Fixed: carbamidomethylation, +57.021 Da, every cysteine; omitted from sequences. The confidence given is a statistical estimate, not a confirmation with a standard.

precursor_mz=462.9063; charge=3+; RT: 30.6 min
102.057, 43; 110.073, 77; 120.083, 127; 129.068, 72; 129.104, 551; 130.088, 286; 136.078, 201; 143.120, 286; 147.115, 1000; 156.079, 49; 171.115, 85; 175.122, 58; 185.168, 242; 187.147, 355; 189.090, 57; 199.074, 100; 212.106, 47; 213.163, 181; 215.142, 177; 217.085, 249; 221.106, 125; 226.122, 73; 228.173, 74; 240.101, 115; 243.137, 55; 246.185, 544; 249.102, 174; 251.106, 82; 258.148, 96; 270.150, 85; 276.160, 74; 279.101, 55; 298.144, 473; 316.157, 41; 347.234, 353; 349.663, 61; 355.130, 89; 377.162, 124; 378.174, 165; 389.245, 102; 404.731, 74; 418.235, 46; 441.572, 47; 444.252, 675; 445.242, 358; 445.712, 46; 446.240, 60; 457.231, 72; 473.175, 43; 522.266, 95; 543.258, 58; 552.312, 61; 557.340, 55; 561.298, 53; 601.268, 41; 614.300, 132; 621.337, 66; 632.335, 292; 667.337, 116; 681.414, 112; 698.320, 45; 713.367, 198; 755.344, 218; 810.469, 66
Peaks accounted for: y1+ 147.115 | y1-H2O+ 129.104 | y2+ 246.185 | y1-NH3+ 130.088 | b2+ 249.102 | immonium F 120.083 | a2+ 221.106 | b3+ 377.162 | y4+ 522.266 | immonium H 110.073 | y2-H2O+ 228.173 | precursor-NH3+++ 457.231 | y5+ 621.337 | y5-CH4SO+ 557.340 | y9-NH3++ 561.298 | precursor-CH4SO+++ 441.572 | immonium E 102.057
Potential peptides:
1. (-17.03)-QHQFNKVEM(+15.99)VK 0.99
Modifications: cyclisation to pyroglutamate on the N-terminus and oxidation on M9 | Chemical formula: C61H95N17O18S | Intensity explained: 34% | Bonds covered: 6 of 10 | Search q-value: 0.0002 | Protein: Serine--tRNA ligase (serS, A0A1D2L135) | Protein's organism: Brochothrix thermosphacta | Observed mass: 1385.697 Da | Order taken from the database: Q1-H2, F4-K6, E8-M9

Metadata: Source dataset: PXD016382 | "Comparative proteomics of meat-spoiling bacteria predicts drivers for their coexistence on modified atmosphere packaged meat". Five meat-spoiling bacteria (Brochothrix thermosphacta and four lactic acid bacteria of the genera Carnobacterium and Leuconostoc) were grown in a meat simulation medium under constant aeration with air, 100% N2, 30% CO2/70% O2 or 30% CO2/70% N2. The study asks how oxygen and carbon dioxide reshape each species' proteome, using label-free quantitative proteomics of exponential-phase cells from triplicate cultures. Sample details: material: bacterial cells; medium: meat simulation medium; time: exponential growth phase. Cleavage enzyme: trypsin. The measurements used Q Exactive HF-X as the mass spectrometer and HCD for fragmentation.